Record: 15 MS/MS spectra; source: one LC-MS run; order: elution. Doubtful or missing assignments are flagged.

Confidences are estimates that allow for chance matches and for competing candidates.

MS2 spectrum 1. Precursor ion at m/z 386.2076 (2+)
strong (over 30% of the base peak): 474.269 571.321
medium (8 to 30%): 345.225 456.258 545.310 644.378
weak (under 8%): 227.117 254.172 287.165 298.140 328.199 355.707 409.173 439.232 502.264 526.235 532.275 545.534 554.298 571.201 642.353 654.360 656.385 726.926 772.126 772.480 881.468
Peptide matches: {"EAPEAVR": "highly likely"}
Calculated monoisotopic mass: 770.3923 Da | Mass error: +10.8 ppm | Backbone bonds with an ion: 4 of 6 | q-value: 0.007
Peak annotations: y5 (571.321), y4 (474.269), y3 (345.225), y4-H2O (456.258), y6 (642.353), y5-NH3 (554.298), b3 (298.140), b4-H2O (409.173), y3-NH3 (328.199)

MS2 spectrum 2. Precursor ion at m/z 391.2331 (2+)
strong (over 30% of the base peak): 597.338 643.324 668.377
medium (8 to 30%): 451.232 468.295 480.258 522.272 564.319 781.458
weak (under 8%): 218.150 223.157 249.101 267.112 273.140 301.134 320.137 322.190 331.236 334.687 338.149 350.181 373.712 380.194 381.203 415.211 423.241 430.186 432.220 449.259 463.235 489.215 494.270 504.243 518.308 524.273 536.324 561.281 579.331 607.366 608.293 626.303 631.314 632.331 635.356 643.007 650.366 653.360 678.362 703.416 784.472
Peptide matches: {"LAEHLAK": "highly likely", "IAEHIAK": "less likely"}
Calculated monoisotopic mass: 780.4494 Da | Mass error: +2.9 ppm | Backbone bonds with an ion: 6 of 6 | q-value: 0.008
Peak annotations (first sequence): y6 (668.377), y5 (597.338), b4 (451.232), prec (781.458), y4 (468.295), b5 (564.319), y6-H2O (650.366), int(AEH) (338.149), y5-H2O (579.331), int(EHL) (380.194), b6 (635.356), int(AEH-H2O) (320.137), int(EH) (267.112), y3 (331.236), a5 (536.324), y2 (218.150), y6++ (334.687), int(EH-H2O) (249.101), int(HLA) (322.190)

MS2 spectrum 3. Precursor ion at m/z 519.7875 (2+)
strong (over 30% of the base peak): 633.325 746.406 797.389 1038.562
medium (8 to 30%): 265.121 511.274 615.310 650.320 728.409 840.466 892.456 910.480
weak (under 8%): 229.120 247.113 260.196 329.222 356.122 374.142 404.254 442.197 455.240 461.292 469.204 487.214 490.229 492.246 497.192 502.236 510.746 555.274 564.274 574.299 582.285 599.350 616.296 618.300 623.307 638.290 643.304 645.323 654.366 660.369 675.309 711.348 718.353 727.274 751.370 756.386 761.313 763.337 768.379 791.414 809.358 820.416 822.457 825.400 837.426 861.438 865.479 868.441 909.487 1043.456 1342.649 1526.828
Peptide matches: {"KLFMDGVTK": "highly likely"}
Calculated monoisotopic mass: 1037.5580 Da | Mass error: +2.4 ppm | Backbone bonds with an ion: 6 of 8 | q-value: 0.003
Peak annotations: prec (1038.562), y7 (797.389), y8 (910.480), prec-NH3++ (511.274), y6 (650.320), b8 (892.456), b7 (791.414), y4 (404.254), b6-NH3 (675.309), b5-NH3 (618.300), y3-H2O (329.222)

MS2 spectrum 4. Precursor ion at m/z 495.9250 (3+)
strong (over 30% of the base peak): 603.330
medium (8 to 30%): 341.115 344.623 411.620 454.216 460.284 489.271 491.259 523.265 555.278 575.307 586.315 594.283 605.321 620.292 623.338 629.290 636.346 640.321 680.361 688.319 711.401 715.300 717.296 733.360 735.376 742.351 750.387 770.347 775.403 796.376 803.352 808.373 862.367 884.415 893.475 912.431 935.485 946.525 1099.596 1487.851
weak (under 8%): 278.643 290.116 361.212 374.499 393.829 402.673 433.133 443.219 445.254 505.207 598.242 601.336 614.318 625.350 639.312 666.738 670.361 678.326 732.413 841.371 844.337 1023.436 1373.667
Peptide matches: not identified

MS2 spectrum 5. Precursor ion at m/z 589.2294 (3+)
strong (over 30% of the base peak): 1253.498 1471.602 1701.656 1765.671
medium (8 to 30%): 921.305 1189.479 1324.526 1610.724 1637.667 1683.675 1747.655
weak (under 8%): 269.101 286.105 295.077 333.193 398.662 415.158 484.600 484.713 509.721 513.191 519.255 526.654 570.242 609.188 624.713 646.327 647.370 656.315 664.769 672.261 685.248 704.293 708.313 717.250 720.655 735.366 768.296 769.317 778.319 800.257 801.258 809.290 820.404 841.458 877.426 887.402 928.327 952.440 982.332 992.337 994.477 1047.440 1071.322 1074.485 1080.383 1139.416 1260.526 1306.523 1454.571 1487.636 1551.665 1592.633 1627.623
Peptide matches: unidentified

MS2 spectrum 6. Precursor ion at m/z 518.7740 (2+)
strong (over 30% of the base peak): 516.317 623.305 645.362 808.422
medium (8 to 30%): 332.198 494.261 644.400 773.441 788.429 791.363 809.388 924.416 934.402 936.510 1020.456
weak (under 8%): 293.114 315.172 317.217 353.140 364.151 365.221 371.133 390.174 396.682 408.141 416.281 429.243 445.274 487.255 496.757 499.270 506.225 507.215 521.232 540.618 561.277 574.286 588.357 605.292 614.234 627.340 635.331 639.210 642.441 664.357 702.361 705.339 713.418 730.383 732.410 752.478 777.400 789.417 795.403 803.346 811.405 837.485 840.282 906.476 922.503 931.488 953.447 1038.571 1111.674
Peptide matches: {"DLYEAIANK": "more likely than not"}
Peak annotations: y7 (808.422), y6 (645.362), y5 (516.317), y3 (332.198), y6-H2O (627.340), y4 (445.274), b4 (521.232), y3-NH3 (315.172), int(YE) (293.114), int(YEA) (364.151), b6 (705.339)

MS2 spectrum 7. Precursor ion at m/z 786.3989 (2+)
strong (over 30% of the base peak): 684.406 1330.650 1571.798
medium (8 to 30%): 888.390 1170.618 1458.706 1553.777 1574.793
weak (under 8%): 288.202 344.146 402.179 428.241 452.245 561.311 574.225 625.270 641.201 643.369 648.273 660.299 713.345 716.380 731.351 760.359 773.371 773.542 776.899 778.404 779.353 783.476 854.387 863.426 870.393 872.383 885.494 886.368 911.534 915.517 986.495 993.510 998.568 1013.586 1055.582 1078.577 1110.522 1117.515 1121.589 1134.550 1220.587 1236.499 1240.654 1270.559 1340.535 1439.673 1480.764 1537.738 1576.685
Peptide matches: no peptide assigned

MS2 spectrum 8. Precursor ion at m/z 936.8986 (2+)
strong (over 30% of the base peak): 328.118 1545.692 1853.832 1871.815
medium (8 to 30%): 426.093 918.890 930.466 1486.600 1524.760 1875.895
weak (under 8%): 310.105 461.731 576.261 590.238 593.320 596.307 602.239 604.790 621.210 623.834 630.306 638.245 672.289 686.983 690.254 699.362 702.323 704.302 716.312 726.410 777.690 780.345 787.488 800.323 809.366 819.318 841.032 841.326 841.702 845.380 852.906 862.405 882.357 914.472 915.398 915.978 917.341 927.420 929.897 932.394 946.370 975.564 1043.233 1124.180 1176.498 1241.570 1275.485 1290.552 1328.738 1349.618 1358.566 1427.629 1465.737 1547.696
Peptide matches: no confident match

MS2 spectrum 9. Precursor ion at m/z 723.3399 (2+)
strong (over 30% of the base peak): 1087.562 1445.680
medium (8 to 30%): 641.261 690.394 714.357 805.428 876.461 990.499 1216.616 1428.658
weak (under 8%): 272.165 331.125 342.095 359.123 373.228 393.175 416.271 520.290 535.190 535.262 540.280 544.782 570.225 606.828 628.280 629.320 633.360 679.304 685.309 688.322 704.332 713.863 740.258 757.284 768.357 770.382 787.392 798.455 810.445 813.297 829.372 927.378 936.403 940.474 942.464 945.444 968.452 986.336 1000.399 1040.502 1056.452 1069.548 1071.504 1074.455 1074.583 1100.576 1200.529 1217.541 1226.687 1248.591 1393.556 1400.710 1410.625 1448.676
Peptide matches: no confident match

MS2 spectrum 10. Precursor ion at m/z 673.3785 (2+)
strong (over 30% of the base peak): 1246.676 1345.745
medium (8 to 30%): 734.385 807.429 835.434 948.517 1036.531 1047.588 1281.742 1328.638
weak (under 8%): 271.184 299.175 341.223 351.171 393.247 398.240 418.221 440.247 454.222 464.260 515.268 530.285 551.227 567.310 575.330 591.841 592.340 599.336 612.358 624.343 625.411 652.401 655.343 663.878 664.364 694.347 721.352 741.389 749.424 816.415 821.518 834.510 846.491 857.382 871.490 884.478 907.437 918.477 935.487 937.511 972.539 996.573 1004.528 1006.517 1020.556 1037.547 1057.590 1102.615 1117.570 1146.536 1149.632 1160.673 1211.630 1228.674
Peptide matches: {"VPLTQLTEIGM(ox)K": "almost certain"}
Calculated monoisotopic mass: 1344.7323 Da | Mass error: +7.5 ppm | Backbone bonds with an ion: 8 of 11 | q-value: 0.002
Peak annotations: prec (1345.745), y11 (1246.676), y9 (1036.531), y7 (807.429), prec-H2O++ (664.364), y8 (935.487), y11-H2O (1228.674), y10 (1149.632), y8-NH3 (918.477), y6 (694.347), b6 (652.401), y4 (464.260), y9-CH4SO (972.539), y8-CH4SO (871.490), y3 (351.171), b4-H2O (393.247)

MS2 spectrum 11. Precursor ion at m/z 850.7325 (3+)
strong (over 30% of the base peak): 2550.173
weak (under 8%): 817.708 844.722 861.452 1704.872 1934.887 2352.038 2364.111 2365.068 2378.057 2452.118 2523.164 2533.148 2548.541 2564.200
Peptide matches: no confident match

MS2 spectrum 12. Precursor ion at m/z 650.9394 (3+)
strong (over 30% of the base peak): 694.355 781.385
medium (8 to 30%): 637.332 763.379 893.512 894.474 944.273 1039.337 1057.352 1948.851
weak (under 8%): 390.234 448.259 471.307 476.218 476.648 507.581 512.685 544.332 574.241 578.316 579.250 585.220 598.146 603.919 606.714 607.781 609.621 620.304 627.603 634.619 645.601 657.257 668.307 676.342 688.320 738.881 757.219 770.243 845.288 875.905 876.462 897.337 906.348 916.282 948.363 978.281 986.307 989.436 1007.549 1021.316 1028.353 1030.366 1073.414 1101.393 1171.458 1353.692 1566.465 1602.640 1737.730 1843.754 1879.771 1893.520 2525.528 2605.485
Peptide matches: no peptide assigned

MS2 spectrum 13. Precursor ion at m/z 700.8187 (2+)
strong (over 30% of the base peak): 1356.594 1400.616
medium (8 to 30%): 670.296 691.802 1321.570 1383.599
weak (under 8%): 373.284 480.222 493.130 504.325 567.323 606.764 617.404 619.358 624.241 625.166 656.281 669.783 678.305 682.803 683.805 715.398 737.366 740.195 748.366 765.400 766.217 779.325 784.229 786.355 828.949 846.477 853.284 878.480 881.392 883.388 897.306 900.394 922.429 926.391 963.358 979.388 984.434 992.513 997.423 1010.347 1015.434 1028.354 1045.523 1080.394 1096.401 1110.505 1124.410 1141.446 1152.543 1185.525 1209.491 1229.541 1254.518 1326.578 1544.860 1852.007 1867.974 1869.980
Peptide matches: not identified

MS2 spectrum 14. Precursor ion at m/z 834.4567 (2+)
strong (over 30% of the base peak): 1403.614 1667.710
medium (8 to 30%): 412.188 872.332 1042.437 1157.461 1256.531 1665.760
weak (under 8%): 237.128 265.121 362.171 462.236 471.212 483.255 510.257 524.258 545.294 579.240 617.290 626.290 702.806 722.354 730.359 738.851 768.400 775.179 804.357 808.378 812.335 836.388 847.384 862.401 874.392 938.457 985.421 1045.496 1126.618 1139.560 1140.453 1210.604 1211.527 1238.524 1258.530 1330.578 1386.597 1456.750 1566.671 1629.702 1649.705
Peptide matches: none found

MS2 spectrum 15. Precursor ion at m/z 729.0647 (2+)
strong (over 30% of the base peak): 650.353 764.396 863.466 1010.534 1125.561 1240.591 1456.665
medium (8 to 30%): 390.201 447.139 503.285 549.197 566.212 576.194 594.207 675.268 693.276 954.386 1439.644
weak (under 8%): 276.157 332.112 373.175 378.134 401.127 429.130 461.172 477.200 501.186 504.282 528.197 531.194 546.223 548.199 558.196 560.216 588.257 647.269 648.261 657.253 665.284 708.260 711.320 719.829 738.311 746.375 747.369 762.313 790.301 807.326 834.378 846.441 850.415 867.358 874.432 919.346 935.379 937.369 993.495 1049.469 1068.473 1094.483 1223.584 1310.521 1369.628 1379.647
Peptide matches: no reliable match
A peptide near this m/z would explain some peaks: SEDDFVNFLNEK [z=2] - y2 (276.157), y3 (390.201), b4 (447.139), y4 (503.285), b5 (594.207), y5 (650.353), b6 (693.276), y6 (764.396), y7 (863.466), b8 (954.386), y8 (1010.534), y9 (1125.561), y10 (1240.591), y11 (1369.628)

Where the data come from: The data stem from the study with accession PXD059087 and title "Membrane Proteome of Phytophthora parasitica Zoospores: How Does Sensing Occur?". The sample was taken from Phytophthora nicotianae. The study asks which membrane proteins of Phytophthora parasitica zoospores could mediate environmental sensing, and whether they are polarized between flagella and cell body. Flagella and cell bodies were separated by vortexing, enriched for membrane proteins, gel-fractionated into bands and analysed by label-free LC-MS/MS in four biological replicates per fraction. Sample conditions: material: zoospore flagella membrane fraction; time: zoospore stage; medium: V8 liquid medium, then 2% water agar for 7 days, zoospores released in water; extract: membrane-enriched (Mem-PER), SDS-PAGE gel band in-gel tryptic digest. Digested with trypsin. Run on timsTOF Pro.